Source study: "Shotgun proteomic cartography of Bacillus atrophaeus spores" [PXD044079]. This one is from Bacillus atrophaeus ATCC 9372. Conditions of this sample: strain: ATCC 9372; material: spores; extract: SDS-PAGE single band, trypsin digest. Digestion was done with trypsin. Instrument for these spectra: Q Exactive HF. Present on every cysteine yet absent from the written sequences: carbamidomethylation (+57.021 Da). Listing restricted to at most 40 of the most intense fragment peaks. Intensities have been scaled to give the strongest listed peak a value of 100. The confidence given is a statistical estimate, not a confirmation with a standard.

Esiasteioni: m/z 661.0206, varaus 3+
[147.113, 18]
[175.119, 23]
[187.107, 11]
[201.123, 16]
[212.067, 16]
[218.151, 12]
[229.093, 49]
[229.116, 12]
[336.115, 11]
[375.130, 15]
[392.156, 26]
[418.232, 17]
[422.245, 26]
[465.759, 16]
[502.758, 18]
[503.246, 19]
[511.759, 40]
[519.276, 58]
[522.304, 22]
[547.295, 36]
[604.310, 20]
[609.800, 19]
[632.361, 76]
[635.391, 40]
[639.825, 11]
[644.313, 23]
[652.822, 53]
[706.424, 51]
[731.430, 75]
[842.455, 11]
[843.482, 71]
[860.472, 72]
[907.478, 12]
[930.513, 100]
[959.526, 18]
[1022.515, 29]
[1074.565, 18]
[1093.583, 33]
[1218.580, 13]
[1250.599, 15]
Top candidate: KTDKLTGYDVEVITEAAK
Match confidence: 99%
Mods: none
Chemical formula: C87H145N21O31
Theoretical neutral mass: 1980.0415 Da
Precursor error: -0.8 ppm
Share of listed intensity explained: 42%
Cleavages seen: 9 of 17
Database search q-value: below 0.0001
Protein's organism: Bacillus atrophaeus
Matched peaks:
y1+	147.113
y2-NH3+	201.123
y2+	218.151
y4+	418.232
b9-H2O++	502.758
b9-NH3++	503.246
b9++	511.759
y5+	519.276
y6+	632.361
y7+	731.430
y8-H2O+	842.455
y8+	860.472
b8+	907.478
y9+	959.526
b9+	1022.515
y10+	1074.565
Likely co-fragmented peptide: NNYSHALSLFR, charge 2, m/z 661.33; its peaks: y1+ 175.119, b2+ 229.093, b3+ 392.156, y4+ 522.304, y5+ 635.391, y6+ 706.424, y7+ 843.482, y8+ 930.513, y9+ 1093.583